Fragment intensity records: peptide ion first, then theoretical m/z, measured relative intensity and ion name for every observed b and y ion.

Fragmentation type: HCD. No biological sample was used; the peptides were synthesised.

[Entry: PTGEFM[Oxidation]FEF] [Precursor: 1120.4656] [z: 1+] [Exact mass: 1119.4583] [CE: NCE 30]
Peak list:
{199.108, 20} "b2"|{256.129, 15} "b3"|{385.172, 100} "b4"|{532.240, 61} "b5"
{589.233, 9} "y4"|{679.276, 35} "b6"|{736.301, 5} "y5"|{826.344, 16} "b7"
{955.387, 20} "b8"|{1023.413, 2} "y8"
END

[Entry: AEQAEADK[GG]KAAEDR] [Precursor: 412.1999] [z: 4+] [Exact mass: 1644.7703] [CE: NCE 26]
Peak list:
{175.119, 14} "y1"|{201.087, 81} "b2"|{281.135, 2} "y5^2"|{290.146, 17} "y2"
{311.170, 3} "y7^3"|{329.146, 18} "b3"|{345.182, 6} "y6^2"|{349.512, 3} "y8^3"
{373.191, 12} "y9^3"|{400.183, 14} "b4"|{416.206, 3} "y10^3"|{419.188, 12} "y3"
{439.885, 15} "y11^3"|{466.251, 66} "y7^2"|{482.571, 14} "y12^3"|{490.226, 23} "y4"
{491.227, 3} "b13^3"|{523.765, 45} "y8^2"|{525.585, 3} "y13^3"|{529.225, 6} "b5"
{559.283, 100} "y9^2"|{561.263, 34} "y5"|{623.805, 37} "y10^2"|{659.323, 52} "y11^2"
{689.358, 7} "y6"
END

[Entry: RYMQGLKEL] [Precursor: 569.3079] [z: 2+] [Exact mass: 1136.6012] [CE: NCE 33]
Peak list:
{132.102, 4} "y1"|{261.145, 2} "y2"|{290.139, 2} "b4^2"|{318.650, 3} "b5^2"
{320.172, 2} "b2"|{389.239, 12} "y3"|{451.212, 5} "b3"|{503.761, 62} "b8^2"
{559.345, 1} "y5"|{579.271, 9} "b4"|{636.292, 35} "b5"|{749.376, 100} "b6"
{877.471, 36} "b7"|{1006.514, 2} "b8"
END